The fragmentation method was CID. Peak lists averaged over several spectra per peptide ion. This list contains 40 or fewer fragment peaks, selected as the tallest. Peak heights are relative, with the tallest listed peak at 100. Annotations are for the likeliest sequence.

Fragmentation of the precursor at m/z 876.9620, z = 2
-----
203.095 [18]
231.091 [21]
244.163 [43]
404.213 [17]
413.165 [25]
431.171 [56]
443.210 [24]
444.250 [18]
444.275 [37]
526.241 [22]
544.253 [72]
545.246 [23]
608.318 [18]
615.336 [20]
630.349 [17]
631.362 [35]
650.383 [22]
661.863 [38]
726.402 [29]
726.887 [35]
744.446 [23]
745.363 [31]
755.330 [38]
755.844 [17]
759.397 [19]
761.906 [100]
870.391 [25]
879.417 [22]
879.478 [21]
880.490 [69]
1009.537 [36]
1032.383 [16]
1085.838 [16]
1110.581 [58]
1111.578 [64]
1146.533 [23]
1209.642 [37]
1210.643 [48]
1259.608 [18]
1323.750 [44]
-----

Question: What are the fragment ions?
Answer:
ion	m/z
y2 +PK	244.163
y4 +SL	444.275
y5 +W	630.349
y7 +HI	880.490
y8 +E	1009.537
y9 +T	1110.581
y10 +V	1209.642
y11++ +L	661.863
y12++ +E	726.402
y13++ +A	761.906
b2 +TE	231.091
b4 +AE	431.171
b5 +L	544.253
b4-H2O	413.165
b5-H2O	526.241
a2	203.095
internal EAEL	443.210
y9 13C	1111.578
y10 13C	1210.643

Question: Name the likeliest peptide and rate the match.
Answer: TEAELVTEHIWSLPK
Match confidence: very strong

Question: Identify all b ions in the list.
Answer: b2, b4 and b5.